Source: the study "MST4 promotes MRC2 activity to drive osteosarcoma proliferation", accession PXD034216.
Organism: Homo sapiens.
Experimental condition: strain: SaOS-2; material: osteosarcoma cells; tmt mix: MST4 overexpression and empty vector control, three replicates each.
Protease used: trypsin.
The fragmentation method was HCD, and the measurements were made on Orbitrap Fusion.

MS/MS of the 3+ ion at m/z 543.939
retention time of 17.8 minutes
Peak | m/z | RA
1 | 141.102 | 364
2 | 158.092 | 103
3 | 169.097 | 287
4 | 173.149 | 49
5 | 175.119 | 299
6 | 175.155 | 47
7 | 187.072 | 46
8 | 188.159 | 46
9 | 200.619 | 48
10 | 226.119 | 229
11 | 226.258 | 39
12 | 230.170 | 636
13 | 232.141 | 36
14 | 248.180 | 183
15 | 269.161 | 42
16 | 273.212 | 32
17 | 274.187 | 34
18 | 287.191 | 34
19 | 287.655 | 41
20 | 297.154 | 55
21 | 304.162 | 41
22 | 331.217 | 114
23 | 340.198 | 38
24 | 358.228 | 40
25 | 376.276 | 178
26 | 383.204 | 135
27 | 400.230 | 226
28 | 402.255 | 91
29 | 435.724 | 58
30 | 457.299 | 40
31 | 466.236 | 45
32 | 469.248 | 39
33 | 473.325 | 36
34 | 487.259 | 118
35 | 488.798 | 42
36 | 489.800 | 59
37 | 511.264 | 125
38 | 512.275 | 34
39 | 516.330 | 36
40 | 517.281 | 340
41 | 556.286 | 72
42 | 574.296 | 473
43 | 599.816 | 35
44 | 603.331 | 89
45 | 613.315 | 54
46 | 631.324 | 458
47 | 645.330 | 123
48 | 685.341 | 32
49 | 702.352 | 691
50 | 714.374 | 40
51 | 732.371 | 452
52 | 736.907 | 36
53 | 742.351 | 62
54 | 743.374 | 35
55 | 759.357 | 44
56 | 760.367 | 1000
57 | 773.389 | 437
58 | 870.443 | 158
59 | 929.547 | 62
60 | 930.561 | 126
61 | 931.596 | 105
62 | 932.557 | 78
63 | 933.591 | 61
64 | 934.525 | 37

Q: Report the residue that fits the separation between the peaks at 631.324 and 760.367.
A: Delta = 129.043; match: glutamate (E) (residue mass 129.043).

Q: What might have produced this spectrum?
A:
- (+229.16)-TADGGEPAGASSPAGR (confidence 0.99)

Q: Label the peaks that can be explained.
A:
- 175.12: y1
- 232.14: y2
- 400.23: y4
- 200.62: y4++
- 487.26: y5
- 645.33: y7
- 702.35: y8
- 773.39: y9
- 870.44: y10
- 435.72: y10++
- 331.22: b1
- 402.26: b2
- 517.28: b3
- 631.32: b5
- 760.37: b6
- 158.09: y1-NH3
- 383.20: y4-NH3
- 469.25: y5-H2O
- 556.29: b4-H2O
- 613.32: b5-H2O
- 742.35: b6-H2O
- 603.33: a5
- 732.37: a6
- 141.10: int PA-CO
- 169.10: int PA
- 187.07: int AD
- 226.12: int PAG
- 297.15: int PAGA
- 230.17: cleaved tag

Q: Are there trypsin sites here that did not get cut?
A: Zero.

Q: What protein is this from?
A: Isoform 5 of Regulator of G-protein signaling 20 (RGS20, O76081-6), residues 3 to 18.

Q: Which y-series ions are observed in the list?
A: y1, y2, y4, y5, y7, y8, y9 and y10.